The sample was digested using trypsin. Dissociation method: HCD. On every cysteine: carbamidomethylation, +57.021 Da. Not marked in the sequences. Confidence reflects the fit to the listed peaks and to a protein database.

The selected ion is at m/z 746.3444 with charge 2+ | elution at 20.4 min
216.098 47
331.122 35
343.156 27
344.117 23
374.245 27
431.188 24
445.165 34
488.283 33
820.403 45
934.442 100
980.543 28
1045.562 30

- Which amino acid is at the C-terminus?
  K, lysine.

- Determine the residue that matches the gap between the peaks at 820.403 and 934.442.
  Between the peaks lies a gap of 114.039, matching asparagine (N), for which the residue mass is 114.043.

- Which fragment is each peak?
  y3 374.245, y4 488.283, y7 820.403, y8 934.442, b2 216.098, b3 331.122, b4 445.165

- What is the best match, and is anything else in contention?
  TNDNINSNMNNIK
P(correct): 0.99